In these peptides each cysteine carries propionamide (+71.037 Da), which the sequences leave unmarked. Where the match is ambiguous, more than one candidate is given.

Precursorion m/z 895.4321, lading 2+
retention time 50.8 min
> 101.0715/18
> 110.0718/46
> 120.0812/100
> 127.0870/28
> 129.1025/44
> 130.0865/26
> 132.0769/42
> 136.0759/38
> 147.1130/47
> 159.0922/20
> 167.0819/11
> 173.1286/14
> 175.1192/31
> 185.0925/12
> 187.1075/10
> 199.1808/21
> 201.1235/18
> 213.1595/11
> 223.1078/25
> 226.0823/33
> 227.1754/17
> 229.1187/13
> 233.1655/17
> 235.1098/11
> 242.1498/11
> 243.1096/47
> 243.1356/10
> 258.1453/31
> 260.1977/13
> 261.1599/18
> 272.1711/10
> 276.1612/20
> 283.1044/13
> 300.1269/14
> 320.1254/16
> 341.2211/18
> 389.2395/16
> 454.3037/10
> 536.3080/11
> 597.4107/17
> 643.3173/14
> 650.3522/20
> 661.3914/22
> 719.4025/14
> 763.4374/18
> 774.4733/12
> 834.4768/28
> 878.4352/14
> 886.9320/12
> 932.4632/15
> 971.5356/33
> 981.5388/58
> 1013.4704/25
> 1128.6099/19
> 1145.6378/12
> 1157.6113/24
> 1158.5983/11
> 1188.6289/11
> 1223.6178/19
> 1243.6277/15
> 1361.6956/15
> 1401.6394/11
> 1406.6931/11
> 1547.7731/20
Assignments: 147.1130 [y1], 389.2395 [y3], 536.3080 [y4], 650.3522 [y5], 763.4374 [y6], 834.4768 [y7], 971.5356 [y8], 1157.6113 [y9], 1361.6956 [y11], 1547.7731 [y13], 243.1096 [b2], 300.1269 [b3], 1401.6394 [b12], 129.1025 [y1-H2O], 130.0865 [y1-NH3], 258.1453 [y2-H2O], 226.0823 [b2-NH3], 283.1044 [b3-NH3], 886.9320 [precursor-NH3^2], 233.1655 [int(FL-CO)], 243.1356 [int(LE)], 261.1599 [int(FL)], 101.0715 [immonium Q], 110.0718 [immonium H], 120.0812 [immonium F], 159.0922 [immonium W]
Candidates: {"NQGEGFWHALNFLEK": 0.90}
Modified residues: none
Calculated monoisotopic mass: 1788.8584 Da
Matched intensity: 50%
Bond coverage: 11 of 14
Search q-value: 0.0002
Order not shown by the fragments: N1-Q2, G5-F6, L13-E14

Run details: Protease for the digest: trypsin. The instrument was Q Exactive.